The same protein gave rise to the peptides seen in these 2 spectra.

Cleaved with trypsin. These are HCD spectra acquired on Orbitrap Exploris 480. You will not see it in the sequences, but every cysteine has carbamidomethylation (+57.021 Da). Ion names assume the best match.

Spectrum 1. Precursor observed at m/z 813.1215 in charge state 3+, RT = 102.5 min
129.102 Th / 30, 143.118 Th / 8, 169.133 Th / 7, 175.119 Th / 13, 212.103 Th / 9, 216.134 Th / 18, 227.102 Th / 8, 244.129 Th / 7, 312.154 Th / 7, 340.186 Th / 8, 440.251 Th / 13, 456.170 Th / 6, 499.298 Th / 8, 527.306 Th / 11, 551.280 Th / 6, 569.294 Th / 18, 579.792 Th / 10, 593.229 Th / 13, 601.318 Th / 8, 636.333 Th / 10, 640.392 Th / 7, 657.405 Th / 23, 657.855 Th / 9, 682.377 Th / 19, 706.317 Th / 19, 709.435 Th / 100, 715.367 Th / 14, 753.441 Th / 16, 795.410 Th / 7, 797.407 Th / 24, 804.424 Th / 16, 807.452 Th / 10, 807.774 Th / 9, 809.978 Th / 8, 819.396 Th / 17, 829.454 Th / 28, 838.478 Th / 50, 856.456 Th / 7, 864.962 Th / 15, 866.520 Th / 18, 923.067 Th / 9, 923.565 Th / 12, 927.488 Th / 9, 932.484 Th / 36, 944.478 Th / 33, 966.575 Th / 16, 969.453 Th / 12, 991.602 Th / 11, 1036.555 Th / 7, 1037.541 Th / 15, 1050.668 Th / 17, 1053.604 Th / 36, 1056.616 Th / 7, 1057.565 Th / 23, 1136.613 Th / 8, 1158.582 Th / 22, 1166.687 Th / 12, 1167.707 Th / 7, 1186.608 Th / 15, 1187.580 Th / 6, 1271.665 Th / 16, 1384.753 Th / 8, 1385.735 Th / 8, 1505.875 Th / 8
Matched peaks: 175.119: y1 +R, 499.298: y5, 709.435: y7 +PL, 838.478: y8 +E, 966.575: y9 +K, 1053.604: y10 +S, 527.306: y10++, 1166.687: y11 +I, 640.392: y12++ +I, 1505.875: y14 +PE, 753.441: y14++, 809.978: y15++ +L, 866.520: y16++ +I, 923.067: y17++ +I, 991.602: y18++ +H, 212.103: b2 +NP, 456.170: b4 +DE, 593.229: b5 +H, 706.317: b6 +I, 819.396: b7 +I, 932.484: b8 +L, 1158.582: b10 +PE, 579.792: b10++, 1271.665: b11 +I, 636.333: b11++, 1384.753: b12 +I, 864.962: b15++ +SKE, 856.456: b15-NH3++, 807.452: parent-NH3+++, 216.134: internal SK, 227.102: internal PE, 340.186: internal LPE, 923.565: y17++ 13C
Proposed sequence: NPDEHIILPEIISKEPLGPAVR, probability 0.99

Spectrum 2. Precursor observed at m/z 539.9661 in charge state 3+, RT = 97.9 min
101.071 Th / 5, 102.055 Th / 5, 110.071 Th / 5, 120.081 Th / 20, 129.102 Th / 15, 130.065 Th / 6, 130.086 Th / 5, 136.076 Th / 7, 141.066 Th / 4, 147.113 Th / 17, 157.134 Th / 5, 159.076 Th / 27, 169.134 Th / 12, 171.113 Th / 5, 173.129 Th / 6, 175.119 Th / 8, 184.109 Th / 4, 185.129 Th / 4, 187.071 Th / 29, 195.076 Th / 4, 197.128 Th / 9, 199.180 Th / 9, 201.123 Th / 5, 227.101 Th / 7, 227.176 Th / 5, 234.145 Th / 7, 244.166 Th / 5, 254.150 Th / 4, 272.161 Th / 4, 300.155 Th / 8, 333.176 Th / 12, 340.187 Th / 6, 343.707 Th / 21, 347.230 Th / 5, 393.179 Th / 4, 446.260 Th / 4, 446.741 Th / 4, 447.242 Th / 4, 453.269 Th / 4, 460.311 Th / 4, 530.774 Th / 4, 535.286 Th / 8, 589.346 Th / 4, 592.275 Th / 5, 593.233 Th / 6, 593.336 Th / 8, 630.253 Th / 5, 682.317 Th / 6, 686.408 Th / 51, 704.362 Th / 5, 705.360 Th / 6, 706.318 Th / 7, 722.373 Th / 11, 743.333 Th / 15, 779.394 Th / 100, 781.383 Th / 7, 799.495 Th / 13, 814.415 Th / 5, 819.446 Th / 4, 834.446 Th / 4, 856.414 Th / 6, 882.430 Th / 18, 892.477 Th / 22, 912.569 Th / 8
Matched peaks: 147.113: y1 +K, 234.145: y2 +S, 347.230: y3 +I, 460.311: y4 +I, 589.346: y5 +E, 686.408: y6 +P, 343.707: y6++, 799.495: y7 +L, 912.569: y8 +I, 593.233: b5, 706.318: b6 +I, 129.102: y1-H2O, 130.086: y1-NH3, 195.076: b2-NH3, 184.109: a2, 340.187: internal LPE, 453.269: internal ILPE, 592.275: internal PDEHI, 705.360: internal PDEHII, 102.055: Imm-E, 110.071: Imm-H
Proposed sequence: NPDEHIILPEIISK, probability 0.99
Probably mixed in: DAIGEFLGEK (2+, m/z 539.77): 187.071: b2, 300.155: b3, 333.176: y3, 446.260: y4, 722.373: y6, 779.394: y7, 892.477: y8

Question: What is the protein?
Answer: General L-amino acid-binding periplasmic protein AapJ (aapJ, Q52812, Rhizobium johnstonii).

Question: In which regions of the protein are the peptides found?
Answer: NPDEHIILPEIISK (210-223), NPDEHIILPEIISKEPLGPAVR (210-231).

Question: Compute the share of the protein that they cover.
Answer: They account for 22 of the protein's 341 residues (6%).